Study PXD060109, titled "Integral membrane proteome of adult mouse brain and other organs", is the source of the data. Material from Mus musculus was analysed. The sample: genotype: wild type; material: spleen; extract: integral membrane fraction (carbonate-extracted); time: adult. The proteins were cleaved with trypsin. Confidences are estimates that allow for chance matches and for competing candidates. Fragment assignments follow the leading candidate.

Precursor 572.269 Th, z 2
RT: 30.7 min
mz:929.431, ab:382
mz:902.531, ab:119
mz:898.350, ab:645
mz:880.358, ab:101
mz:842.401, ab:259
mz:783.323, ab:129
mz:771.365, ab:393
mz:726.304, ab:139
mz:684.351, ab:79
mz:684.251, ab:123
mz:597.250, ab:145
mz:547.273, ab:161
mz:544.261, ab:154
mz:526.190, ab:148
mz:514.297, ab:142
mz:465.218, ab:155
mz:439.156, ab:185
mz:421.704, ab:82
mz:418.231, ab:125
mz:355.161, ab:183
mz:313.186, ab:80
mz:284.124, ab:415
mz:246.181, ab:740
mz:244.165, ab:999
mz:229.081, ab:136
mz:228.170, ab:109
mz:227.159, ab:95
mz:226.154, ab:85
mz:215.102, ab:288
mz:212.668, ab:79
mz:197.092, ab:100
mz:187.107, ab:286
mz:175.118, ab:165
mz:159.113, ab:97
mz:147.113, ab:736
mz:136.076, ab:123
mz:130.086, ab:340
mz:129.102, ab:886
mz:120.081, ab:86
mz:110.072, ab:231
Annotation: 147.113 is y1+ +K; 246.181 is y2+ +V; 418.231 is y4+ +GD; 547.273 is y5+ +E; 771.365 is y7+ +SH; 842.401 is y8+ +A; 421.704 is y8++; 929.431 is y9+ +S; 465.218 is y9++; 215.102 is b2+ +[Formyl]-SV; 726.304 is b7+; 783.323 is b8+ +G; 898.350 is b9+ +D; 129.102 is y1-H2O+; 130.086 is y1-NH3+; 228.170 is y2-H2O+; 197.092 is b2-H2O+; 284.124 is b3-H2O+; 355.161 is b4-H2O+; 187.107 is a2+; 439.156 is internal HEGD; 110.072 is imm. H
Match: [Formyl]-SVSASHEGDVK
Match confidence: 0.80
Close rivals: S[Formyl]VSASHEGDVK (0.10)
Source protein: Delta(14)-sterol reductase LBR (Lbr, Q3U9G9); Protein positions: 101-111; Measured neutral mass: 1142.523 Da